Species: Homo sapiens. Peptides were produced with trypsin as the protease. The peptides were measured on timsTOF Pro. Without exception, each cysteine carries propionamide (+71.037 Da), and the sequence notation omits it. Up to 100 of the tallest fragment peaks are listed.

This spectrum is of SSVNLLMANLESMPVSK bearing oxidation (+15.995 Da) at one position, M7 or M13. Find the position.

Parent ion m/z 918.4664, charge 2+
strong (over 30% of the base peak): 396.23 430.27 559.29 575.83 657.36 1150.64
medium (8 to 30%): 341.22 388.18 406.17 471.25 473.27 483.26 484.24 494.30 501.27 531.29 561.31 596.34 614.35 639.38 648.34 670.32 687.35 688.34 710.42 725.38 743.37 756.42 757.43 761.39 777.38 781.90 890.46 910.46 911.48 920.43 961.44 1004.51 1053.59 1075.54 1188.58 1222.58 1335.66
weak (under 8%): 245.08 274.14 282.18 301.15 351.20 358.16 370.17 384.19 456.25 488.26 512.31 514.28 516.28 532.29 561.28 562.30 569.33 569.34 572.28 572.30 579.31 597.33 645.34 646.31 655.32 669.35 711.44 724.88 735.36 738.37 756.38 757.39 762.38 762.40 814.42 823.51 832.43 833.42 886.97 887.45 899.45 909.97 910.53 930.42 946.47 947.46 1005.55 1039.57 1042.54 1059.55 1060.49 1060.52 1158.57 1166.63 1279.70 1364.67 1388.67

The modification must be on M7, not on M13, to fit b7 at 761.39, y7 at 777.38 and y10 at 1075.54. The modification is on M7: SSVNLLM[Oxidation]ANLESMPVSK.

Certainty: very high, 99%
Fragment matches:
274.14 → b3
301.15 → internal SVN
341.22 → internal NLL
370.17 → b4-H2O
388.18 → b4
430.27 → y4
473.27 → a5
483.26 → b5-H2O
484.24 → b5-NH3
501.27 → b5
561.31 → y5
596.34 → b6-H2O
597.33 → b6-NH3
614.35 → b6
648.34 → y6
724.88 → y13++
725.38 → y13++ 13C
743.37 → b7-H2O
761.39 → b7
777.38 → y7
781.90 → y14++
814.42 → b8-H2O
832.43 → b8
890.46 → y8
909.97 → precursor-NH3++
946.47 → b9
1004.51 → y9
1042.54 → b10-NH3
1059.55 → b10
1075.54 → y10
1188.58 → b11
1222.58 → y11
1335.66 → y12
1388.67 → b13-H2O